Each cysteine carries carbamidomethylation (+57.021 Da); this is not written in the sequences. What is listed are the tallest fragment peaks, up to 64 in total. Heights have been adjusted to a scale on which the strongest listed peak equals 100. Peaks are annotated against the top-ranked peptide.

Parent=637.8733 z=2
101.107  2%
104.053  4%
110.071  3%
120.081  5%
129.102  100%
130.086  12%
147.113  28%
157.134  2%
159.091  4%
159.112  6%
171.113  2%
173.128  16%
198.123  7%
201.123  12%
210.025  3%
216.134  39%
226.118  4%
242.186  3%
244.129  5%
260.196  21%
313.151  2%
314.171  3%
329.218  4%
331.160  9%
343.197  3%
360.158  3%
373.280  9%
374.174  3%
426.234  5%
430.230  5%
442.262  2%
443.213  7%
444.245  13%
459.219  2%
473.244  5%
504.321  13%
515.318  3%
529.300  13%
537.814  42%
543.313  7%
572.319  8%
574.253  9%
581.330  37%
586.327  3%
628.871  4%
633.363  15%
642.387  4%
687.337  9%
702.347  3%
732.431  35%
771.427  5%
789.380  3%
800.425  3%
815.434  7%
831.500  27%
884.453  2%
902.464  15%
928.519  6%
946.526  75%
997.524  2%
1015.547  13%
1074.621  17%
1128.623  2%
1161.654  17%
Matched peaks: 101.107 imm. K, 104.053 imm. M, 129.102 y1-H2O, 130.086 y1-NH3, 147.113 y1, 173.128 a2, 198.123 internal-SK-H2O, 201.123 b2, 216.134 internal-SK, 242.186 y2-H2O, 244.129 internal-KD, 260.196 y2, 313.151 internal-SKD-H2O, 314.171 internal-DVV, 329.218 b3, 331.160 internal-SKD, 343.197 internal-KDV, 360.158 internal-VEM, 373.280 y3, 374.174 internal-EML, 426.234 b4-H2O, 430.230 internal-SKDV, 442.262 internal-KDVV, 443.213 internal-DVVE, 444.245 b4, 473.244 internal-VEML, 504.321 y4, 515.318 a5, 529.300 y9-NH3^2+, 537.814 y9^2+, 543.313 b5, 572.319 y10-H2O^2+, 581.330 y10^2+, 628.871 parent-H2O^2+, 633.363 y5, 642.387 b6, 732.431 y6, 771.427 b7, 831.500 y7, 884.453 b8-H2O, 902.464 b8, 928.519 y8-H2O, 946.526 y8, 1015.547 b9, 1074.621 y9, 1128.623 b10, 1161.654 y10
Rank 1: ISKDVVEMLLK
Probability correct: 0.99
Modified residues: none
Calculated monoisotopic mass: 1273.7316 Da
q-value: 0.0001

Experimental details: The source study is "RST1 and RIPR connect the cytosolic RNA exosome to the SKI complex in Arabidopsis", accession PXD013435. In terms of species, the sample is from Arabidopsis thaliana. Sample conditions: strain: Col-0; material: flower buds. The proteins were cleaved with trypsin. MS used: Q Exactive.